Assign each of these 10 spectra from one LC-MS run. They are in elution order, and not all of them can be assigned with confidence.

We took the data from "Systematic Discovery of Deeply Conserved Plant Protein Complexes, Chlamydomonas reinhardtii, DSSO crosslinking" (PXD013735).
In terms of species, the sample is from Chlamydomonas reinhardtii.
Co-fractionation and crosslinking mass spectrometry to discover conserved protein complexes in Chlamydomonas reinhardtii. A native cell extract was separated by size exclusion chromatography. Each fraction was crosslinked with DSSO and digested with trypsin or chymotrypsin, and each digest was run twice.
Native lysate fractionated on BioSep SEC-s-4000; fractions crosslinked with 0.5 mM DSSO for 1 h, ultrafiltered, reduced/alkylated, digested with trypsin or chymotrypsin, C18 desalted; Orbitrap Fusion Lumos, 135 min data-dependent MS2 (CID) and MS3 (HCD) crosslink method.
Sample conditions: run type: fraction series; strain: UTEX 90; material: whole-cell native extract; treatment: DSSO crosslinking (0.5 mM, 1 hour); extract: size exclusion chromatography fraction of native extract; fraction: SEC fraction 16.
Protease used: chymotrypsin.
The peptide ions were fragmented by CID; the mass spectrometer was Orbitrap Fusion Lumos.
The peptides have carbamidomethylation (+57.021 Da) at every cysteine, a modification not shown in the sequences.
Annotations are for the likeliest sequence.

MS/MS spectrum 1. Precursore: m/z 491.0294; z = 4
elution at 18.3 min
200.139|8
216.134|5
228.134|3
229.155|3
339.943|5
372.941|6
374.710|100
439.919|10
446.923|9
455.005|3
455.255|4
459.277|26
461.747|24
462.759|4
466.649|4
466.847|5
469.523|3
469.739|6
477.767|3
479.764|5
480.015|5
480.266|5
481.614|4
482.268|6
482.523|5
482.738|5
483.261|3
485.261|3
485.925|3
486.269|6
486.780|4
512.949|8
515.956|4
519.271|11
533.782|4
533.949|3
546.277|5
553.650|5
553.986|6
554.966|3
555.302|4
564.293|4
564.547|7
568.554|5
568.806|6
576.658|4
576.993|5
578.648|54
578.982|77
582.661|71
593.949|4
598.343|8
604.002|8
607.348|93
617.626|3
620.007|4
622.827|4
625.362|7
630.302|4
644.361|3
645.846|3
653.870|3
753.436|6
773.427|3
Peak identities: b2 (216.134) | y6^2+ (374.710) | y11^3+ (439.919) | y8-H2O^2+ (479.764) | y8-H2O^2+ iso1 (480.266) | b13^3+ (481.614) | internal RLDT (486.269) | y13^3+ (515.956) | y4 (519.271) | internal TKCR (546.277) | y14^3+ (553.650) | y14^3+ iso1 (553.986) | y15^3+ (582.661) | b11-H2O^2+ (598.343) | b11^2+ (607.348) | y16^3+ (625.362) | b6 (644.361) | y13^2+ (773.427)
What it could be:
* SKSLVEGKRLDTKCRAL, fairly high, 90%
Modified residues: only the fixed ones
Bond coverage: 7 of 16
Source protein: Golgi apparatus protein 1 (CHLRE_01g005050v5, A8JFZ2)
Protein positions: 762-778

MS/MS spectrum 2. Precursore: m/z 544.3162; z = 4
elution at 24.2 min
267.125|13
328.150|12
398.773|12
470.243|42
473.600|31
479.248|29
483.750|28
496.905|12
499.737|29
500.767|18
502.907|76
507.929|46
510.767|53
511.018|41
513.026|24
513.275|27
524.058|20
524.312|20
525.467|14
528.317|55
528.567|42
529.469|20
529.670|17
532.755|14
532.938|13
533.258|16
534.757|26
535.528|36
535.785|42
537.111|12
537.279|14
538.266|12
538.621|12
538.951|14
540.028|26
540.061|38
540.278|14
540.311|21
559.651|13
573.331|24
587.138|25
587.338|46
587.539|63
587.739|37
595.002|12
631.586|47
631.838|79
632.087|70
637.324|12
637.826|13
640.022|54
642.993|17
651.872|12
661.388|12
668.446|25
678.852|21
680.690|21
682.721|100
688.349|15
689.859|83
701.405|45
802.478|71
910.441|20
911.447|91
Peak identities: b8^2+ (398.773) | parent-CH4SO^4+ (528.317) | parent-CH4SO^4+ iso1 (528.567) | parent-NH3^4+ (540.061) | parent-NH3^4+ iso1 (540.311) | y19^3+ (640.022) | b7 (668.446) | y20^3+ (682.721) | y13^2+ (689.859)
What it could be:
* KKVAAAVKGVLSAM(ox)GRRSSEL, low, 60%

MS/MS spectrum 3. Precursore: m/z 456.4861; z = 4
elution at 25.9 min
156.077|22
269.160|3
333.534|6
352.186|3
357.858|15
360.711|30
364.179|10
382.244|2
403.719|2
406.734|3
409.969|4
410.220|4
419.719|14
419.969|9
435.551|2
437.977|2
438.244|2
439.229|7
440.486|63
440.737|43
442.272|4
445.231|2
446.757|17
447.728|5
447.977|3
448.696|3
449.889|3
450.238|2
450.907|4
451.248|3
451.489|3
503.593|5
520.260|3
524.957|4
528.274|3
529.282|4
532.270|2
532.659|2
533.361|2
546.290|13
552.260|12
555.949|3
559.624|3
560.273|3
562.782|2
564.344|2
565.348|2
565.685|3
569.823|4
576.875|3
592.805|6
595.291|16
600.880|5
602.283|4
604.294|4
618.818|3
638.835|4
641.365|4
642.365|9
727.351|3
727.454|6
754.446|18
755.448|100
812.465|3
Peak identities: -
What it could be: no peptide assigned

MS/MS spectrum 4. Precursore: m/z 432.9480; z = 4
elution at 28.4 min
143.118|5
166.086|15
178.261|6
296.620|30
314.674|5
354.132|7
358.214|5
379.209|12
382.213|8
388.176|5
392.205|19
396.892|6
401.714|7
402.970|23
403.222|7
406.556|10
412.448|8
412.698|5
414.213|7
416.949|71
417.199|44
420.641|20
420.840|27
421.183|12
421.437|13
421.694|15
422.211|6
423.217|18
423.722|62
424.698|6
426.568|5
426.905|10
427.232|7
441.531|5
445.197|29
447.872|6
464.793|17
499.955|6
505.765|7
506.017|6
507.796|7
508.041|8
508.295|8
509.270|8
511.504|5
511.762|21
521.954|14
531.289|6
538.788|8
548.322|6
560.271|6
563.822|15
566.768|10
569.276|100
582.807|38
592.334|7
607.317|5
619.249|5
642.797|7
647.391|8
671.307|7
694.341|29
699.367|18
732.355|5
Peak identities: y1 (166.086) | b5^2+ (296.620) | b6^2+ (354.132) | y3 (379.209) | y6^2+ (382.213) | b3 (388.176) | parent-CH4SO^4+ (416.949) | a4 (417.199) | b4 (445.197) | y11^3+ (447.872) | y8^2+ (511.762) | y9-H2O^2+ (560.271) | y9^2+ (569.276) | y5 (607.317) | b10^2+ (619.249) | y10^2+ (642.797) | y11^2+ (671.307)
What it could be:
* RACGM(ox)DCVRDIGRF, high, 98%
Modified residues: oxidation on M5
Bond coverage: 9 of 13
Source protein: Uncharacterized protein (CHLRE_16g681126v5, A8JAA9)
Protein positions: 333-346

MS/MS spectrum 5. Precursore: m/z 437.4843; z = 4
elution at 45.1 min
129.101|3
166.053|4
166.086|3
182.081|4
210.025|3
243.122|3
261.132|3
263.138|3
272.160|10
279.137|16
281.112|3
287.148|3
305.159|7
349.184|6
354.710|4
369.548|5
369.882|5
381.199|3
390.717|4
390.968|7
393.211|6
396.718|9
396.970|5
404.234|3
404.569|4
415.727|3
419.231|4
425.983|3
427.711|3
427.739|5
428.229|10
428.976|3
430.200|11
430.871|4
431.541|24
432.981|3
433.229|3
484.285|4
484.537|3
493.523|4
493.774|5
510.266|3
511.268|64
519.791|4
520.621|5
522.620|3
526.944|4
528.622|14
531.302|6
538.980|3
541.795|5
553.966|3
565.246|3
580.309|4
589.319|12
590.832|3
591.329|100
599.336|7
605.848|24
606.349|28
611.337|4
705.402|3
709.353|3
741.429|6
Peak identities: y1 (182.081) | y8^3+ (369.548) | y8^3+ iso1 (369.882) | y12^4+ (415.727) | y6^2+ (419.231) | parent-H2O^4+ (432.981) | parent-NH3^4+ (433.229) | y11^3+ (511.268) | b8^2+ (519.791) | b12^3+ (522.620) | y12^3+ (553.966) | y4 (580.309) | y9^2+ (611.337) | y5 (709.353)
What it could be:
* SKFYDRLKEIREY, fairly high, 95%
Modified residues: none
Bond coverage: 8 of 12
Source protein: Splicing factor 3a, subunit 3 (CHLRE_06g297750v5, A0A2K3DQQ7)
Protein positions: 84-96

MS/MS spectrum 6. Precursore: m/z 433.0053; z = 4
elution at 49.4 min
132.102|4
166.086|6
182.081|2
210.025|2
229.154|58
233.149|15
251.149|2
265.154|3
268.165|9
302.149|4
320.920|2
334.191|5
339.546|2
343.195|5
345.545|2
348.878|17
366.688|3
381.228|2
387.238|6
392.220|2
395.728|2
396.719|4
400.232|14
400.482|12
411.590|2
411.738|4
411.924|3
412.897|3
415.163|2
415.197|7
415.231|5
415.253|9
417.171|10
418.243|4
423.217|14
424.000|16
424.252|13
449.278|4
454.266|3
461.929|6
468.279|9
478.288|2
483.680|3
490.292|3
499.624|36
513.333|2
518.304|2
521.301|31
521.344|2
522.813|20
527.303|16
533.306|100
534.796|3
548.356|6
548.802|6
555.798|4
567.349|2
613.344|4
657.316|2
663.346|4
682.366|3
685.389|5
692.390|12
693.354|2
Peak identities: y1 (132.102) | y2 (233.149) | internal QIT (343.195) | b10^3+ (348.878) | b11^3+ (381.228) | b9^2+ (449.278) | b13^3+ (461.929) | b14^3+ (499.624) | b10^2+ (522.813) | b15^3+ (533.306) | y6 (685.389) | b13^2+ (692.390)
What it could be:
* KKAGKALAEFPNQITL, fairly high, 90%
Modified residues: none
Bond coverage: 6 of 15
Source protein: Crossover junction endonuclease MUS81-like HHH domain-containing protein (CHLRE_09g388726v5, A0A2K3DDZ0)
Protein positions: 295-310

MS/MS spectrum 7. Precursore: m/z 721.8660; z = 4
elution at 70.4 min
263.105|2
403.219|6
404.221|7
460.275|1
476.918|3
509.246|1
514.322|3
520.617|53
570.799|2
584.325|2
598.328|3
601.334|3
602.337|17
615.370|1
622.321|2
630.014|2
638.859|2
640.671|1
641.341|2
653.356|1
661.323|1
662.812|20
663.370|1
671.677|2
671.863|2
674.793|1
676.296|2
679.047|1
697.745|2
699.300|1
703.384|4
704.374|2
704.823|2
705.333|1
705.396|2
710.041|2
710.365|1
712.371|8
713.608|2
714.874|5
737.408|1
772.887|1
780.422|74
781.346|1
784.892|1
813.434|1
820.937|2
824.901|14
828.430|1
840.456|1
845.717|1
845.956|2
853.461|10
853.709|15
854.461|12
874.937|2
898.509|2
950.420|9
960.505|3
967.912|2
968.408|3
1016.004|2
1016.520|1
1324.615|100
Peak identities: -
What it could be: no reliable match

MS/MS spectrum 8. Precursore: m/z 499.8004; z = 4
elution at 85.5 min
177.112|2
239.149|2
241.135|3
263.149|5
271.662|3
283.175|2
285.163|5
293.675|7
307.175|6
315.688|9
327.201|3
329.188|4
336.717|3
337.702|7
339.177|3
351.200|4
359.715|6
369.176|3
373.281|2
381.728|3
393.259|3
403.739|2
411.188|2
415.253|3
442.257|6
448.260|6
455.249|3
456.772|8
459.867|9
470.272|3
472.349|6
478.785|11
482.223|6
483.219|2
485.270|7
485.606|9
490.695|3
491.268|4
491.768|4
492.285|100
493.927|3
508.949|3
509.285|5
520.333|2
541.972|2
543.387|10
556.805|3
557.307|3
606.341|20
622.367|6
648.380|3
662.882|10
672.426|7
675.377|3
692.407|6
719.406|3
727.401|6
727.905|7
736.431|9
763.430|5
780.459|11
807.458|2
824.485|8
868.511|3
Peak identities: y6^2+ (336.717) | y3 (373.281) | y7^2+ (393.259) | b12^3+ (442.257) | y4 (472.349) | b4 (485.270) | b14^3+ (508.949) | b14^3+ iso1 (509.285) | b15^3+ (541.972) | y5 (543.387) | b10^2+ (556.805) | b10^2+ iso1 (557.307) | b11^2+ (606.341) | b17^3+ (622.367) | b12^2+ (662.882) | y6 (672.426) | b13^2+ (727.401) | b13^2+ iso1 (727.905)
What it could be:
* KLNELSAREAVIEAVKIL, high, 99%
Modified residues: none
Bond coverage: 8 of 17
Source protein: Proteasome subunit alpha type-3 (CHLRE_14g619550v5, A8HP17)
Protein positions: 180-197

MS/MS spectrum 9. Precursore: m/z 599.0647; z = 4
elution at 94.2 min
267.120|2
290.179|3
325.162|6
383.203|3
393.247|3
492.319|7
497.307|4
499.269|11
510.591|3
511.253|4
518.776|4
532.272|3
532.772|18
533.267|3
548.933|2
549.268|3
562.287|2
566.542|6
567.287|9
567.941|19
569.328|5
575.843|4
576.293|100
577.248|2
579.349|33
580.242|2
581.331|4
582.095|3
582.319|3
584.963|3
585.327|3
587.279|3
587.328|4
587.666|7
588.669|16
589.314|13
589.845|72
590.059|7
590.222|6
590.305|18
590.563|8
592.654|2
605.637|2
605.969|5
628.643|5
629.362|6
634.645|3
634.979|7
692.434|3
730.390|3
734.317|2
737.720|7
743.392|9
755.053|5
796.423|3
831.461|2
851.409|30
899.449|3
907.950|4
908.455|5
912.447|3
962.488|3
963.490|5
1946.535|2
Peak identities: y5^2+ (290.179) | y3 (393.247) | y4 (492.319) | b13^3+ (510.591) | b14^3+ (548.933) | b14^3+ iso1 (549.268) | b15^3+ (567.941) | y5 (579.349) | b16^3+ (605.637) | b17^3+ (634.645) | y6 (692.434) | b20^3+ (743.392) | y14-NH3^2+ (796.423) | b15^2+ (851.409) | b16^2+ (907.950) | b16^2+ iso1 (908.455)
What it could be:
* DAQDLNKELKNIM(ox)DGLSVKVF, fairly high, 90%
Modified residues: oxidation on M13
Bond coverage: 7 of 20
Source protein: DNA topoisomerase I (CHLRE_03g178600v5, A0A2K3DXL6)
Protein positions: 479-499

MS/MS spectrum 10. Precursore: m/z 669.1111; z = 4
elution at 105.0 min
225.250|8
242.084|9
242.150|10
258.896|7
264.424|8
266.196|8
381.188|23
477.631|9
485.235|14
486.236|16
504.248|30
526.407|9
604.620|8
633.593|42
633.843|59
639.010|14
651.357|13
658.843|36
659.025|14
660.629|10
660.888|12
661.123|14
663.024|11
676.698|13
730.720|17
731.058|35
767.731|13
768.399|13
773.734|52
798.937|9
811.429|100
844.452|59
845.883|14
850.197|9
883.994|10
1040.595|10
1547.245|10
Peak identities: -
What it could be: no reliable match